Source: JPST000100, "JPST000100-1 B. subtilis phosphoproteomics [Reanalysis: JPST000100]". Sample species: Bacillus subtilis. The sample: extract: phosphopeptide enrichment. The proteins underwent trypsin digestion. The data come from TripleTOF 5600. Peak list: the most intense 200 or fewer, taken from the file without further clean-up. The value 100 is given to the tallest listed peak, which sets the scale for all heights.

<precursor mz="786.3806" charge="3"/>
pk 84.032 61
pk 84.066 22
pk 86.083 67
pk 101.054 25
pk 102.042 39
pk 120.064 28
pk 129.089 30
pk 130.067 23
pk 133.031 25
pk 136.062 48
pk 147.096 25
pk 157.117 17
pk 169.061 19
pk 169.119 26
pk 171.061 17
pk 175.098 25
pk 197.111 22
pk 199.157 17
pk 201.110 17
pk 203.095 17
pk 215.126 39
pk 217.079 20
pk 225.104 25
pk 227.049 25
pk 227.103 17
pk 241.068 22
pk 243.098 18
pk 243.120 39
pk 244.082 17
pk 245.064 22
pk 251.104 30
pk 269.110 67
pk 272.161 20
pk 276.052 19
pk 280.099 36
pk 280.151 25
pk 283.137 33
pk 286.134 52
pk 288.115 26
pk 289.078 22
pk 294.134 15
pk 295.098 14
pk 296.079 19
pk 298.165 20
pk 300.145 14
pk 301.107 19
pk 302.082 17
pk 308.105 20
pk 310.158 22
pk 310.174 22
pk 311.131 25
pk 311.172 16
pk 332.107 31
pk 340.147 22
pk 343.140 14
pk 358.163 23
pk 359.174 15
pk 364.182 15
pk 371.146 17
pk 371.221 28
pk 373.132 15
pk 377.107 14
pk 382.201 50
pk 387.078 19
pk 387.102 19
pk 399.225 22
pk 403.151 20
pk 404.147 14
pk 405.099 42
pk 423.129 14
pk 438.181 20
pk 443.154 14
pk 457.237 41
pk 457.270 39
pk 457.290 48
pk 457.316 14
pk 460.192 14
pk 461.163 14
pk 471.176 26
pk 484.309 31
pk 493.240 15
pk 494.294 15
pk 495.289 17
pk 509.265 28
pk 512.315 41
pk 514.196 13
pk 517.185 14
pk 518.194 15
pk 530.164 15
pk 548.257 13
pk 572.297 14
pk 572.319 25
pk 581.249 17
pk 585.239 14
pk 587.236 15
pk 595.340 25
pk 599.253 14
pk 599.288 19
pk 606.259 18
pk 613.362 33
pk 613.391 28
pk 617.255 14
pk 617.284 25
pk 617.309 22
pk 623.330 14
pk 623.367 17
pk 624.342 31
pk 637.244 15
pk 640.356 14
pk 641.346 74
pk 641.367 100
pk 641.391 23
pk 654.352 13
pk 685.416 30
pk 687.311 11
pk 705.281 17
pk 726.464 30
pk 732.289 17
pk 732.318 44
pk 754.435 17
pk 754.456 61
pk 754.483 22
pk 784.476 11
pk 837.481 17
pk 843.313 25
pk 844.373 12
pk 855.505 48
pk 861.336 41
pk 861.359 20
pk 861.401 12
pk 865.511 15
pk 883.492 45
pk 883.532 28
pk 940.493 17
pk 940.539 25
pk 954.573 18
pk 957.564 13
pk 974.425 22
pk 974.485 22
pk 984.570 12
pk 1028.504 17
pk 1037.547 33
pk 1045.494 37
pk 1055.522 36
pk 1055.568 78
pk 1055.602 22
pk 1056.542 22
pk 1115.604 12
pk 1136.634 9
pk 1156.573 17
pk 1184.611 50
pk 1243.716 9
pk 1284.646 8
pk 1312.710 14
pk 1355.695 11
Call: ERLIELEGDEQALEDC[+57.0215]FYK (98%)
Mods: carbamidomethylation on C16
Formula: C102H157N25O37S
Precursor error: +13.0 ppm
Matched intensity: 17%
Bond coverage: 13 of 18
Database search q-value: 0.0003
Protein match: Phosphoglucomutase (pgcA, P18159)
Measured neutral mass: 2356.120 Da
Peaks accounted for: y2 310.174, y3 457.237, y4 617.284, y5 732.289, y6 861.336, y7 974.425, b3 399.225, b4 512.315, b5 641.367, b6 754.456, b7 883.492, b8 940.493, b9 1055.522, y6-H2O 843.313, b3-NH3 382.201, b4-NH3 495.289, b5-NH3 624.342, a5 613.362